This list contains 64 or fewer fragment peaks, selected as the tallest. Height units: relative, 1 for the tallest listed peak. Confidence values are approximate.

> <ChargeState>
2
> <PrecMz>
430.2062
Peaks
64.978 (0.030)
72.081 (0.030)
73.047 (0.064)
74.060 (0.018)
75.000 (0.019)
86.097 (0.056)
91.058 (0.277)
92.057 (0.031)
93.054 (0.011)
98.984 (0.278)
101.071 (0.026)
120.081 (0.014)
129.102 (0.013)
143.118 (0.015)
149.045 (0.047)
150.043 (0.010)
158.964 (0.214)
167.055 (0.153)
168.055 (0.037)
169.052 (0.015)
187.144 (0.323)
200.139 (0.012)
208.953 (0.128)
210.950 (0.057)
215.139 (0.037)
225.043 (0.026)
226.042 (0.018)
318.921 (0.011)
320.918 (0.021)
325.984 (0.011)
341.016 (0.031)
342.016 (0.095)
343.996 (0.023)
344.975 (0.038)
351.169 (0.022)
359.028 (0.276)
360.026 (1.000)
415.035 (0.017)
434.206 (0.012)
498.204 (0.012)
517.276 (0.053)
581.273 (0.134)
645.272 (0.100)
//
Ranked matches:
  TIFM[Oxidation]GM[Oxidation]K [0.99]
Mods: oxidation on M4 and oxidation on M6
Molecular formula: C37H62N8O11S2
Precursor mass error: -0.1 ppm
Share of listed intensity explained: 19%
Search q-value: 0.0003
Protein match: Putative cytochrome b/b6 (petB, A0A060HMP2)
Peak identities: [(74.06, "a1"), (86.10, "Imm-L/I"), (120.08, "Imm-F"), (129.10, "y1-H2O"), (187.14, "a2"), (215.14, "b2"), (351.17, "y3"), (434.21, "y4-CH4SO"), (498.20, "y4"), (581.27, "y5-CH4SO"), (645.27, "y5")]

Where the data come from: The material is from Nitrososphaera viennensis EN76. Membrane fractions were isolated by ultracentrifugation, solubilised with DDM and separated by 3-12% BN-PAGE or 15% SDS-Tricine-PAGE. Gel bands were reduced, alkylated and digested with trypsin, chymotrypsin or GluC, then desalted on C18 StageTips. Analysis by nanoLC-MS/MS on a Q Exactive HF-X with HCD. Sample conditions: strain: EN76; material: membrane fraction; medium: freshwater medium with ammonium chloride and pyruvate; setting: continuous bioreactor culture; extract: n-dodecyl-beta-D-maltoside solubilised membrane proteins, gel bands. enzyme=trypsin. Where isotope peaks gave a fragment's charge, it was converted to its singly charged m/z.